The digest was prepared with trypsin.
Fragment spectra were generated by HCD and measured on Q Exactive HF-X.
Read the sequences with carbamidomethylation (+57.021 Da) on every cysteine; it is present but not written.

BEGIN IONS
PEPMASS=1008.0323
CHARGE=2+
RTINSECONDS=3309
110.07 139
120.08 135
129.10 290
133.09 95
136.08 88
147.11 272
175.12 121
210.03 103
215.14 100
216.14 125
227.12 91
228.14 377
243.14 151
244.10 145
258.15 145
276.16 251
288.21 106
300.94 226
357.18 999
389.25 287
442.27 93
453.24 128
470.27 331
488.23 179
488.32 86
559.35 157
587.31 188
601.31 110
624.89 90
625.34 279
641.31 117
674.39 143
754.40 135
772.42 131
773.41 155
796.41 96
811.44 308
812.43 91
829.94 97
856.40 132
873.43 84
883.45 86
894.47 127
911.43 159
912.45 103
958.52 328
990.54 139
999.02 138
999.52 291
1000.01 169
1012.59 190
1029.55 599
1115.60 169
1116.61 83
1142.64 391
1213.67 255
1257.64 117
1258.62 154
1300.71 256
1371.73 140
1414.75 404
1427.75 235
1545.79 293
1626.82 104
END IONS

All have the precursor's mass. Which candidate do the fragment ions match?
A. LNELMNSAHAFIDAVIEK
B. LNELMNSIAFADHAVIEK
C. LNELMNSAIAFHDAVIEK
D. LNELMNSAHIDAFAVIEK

LNELMNSAIAFHDAVIEK, labeled C. The counts of b and y ions that match are 18 for A, 18 for B, 21 for C and 18 for D.

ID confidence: very high
Peaks accounted for: y1 +K (147.11), y2 +E (276.16), y3 +I (389.25), y4 +V (488.32), y5 +A (559.35), y6 +D (674.39), y7 +H (811.44), y8 +F (958.52), y9 +A (1029.55), y10 +I (1142.64), y11 +A (1213.67), y12 +S (1300.71), y13 +N (1414.75), y14 +M (1545.79), y14++ (773.41), y15++ +L (829.94), y16++ +E (894.47), b2 +LN (228.14), b3 +E (357.18), b4 +L (470.27), b5 +M (601.31), b8 +NSA (873.43), b15 (1626.82), y1-H2O (129.10), y2-H2O (258.15), b4-NH3 (453.24), b8-NH3 (856.40), a4 (442.27), parent-H2O++ (999.02), parent-NH3++ (999.52), internal-EL-CO (215.14), internal-EL (243.14), internal-NE (244.10), internal-NELM (488.23), immonium H (110.07), immonium F (120.08)